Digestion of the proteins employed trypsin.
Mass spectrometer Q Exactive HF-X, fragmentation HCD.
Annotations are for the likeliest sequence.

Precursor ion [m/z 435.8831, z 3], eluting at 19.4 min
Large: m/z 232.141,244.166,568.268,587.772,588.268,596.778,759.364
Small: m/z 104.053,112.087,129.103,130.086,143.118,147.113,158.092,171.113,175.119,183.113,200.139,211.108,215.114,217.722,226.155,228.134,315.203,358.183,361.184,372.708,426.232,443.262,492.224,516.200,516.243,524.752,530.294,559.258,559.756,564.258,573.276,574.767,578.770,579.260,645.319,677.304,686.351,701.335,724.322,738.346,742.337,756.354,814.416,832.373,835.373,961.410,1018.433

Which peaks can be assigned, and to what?
175.12 = y1+ +R; 232.14 = y2+ +G; 361.18 = y3+ +E; 492.22 = y4+ +M; 677.30 = y6+ +GQ; 835.37 = y8+ +GT; 524.75 = y10++ +GR; 568.27 = y11++ +S; 596.78 = y12++ +G; 171.11 = b2+ +LG; 814.42 = b9+; 158.09 = y1-NH3+; 215.11 = y2-NH3+; 516.24 = y10-NH3++; 559.26 = y11-H2O++; 559.76 = y11-NH3++; 587.77 = y12-H2O++; 588.27 = y12-NH3++; 143.12 = a2+; 358.18 = internal GSGR; 104.05 = imm(M); 112.09 = imm(R-NH3)

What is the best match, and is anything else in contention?
  LGSGRGTGQMEGR | 99%
Probable second peptide in the scan: LNDSQAPK, charge 2, m/z 436.73; its peaks: 147.11 = y1+; 228.13 = b2+; 244.17 = y2+; 315.20 = y3+; 443.26 = y4+; 530.29 = y5+; 645.32 = y6+; 759.36 = y7+